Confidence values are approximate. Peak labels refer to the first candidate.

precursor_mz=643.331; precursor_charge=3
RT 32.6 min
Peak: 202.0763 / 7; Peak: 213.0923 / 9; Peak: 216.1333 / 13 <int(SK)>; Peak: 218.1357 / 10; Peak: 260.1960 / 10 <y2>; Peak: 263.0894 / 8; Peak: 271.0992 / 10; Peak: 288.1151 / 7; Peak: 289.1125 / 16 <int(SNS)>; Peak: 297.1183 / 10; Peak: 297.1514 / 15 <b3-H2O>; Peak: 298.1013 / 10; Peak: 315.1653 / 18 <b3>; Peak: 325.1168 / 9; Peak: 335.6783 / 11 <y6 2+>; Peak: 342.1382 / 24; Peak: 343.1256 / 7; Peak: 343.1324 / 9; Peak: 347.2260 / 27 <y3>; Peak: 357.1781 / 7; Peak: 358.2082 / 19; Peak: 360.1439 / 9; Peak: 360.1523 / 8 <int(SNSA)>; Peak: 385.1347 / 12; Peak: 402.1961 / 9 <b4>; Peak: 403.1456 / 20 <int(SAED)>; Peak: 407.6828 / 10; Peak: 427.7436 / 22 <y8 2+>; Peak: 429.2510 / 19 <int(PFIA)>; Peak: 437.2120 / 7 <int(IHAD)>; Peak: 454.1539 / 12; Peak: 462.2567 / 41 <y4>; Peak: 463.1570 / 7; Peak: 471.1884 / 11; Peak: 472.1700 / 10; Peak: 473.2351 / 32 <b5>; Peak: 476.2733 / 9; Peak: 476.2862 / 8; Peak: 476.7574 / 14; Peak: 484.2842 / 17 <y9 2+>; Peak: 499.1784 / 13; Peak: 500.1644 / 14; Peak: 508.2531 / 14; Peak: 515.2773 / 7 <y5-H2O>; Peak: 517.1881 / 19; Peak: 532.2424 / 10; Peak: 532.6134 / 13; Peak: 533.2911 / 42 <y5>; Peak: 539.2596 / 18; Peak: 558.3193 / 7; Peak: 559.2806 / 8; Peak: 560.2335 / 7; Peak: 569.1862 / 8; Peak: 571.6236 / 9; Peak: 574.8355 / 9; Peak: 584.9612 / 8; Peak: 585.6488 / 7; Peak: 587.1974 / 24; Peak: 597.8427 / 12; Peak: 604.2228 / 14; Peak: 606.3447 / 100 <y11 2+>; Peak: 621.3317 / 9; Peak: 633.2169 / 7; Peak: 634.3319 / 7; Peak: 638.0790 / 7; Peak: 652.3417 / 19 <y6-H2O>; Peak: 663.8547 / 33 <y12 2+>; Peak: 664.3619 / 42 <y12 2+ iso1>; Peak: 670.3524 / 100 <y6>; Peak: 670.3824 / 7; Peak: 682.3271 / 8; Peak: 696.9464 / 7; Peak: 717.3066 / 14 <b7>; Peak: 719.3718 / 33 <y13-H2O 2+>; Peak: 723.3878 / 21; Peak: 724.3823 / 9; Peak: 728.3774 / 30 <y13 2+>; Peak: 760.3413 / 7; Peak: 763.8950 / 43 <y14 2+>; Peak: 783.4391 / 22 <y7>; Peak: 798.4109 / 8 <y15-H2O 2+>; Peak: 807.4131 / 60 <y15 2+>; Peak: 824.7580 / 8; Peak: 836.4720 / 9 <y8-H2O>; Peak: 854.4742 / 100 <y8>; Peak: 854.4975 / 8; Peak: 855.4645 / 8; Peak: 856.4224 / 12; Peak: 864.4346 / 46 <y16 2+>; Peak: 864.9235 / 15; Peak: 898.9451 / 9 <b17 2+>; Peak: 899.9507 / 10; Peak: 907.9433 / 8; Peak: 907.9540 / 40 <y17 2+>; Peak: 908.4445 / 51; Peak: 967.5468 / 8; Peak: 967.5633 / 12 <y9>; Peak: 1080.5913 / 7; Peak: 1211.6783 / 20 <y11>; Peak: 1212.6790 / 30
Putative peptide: ISNSAEDPFIAIHADSKL
ID confidence: almost certain
Chemical formula: C85H134N22O29 | Matched intensity: 60% | Backbone bonds with an ion: 16 of 17 | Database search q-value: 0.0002 | Stretches of unproven order: P8-F9

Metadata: organism=Mus musculus. Sample details: material: pancreas; extract: endogenous peptide extract. No protease was added before measurement. Measured on timsTOF HT.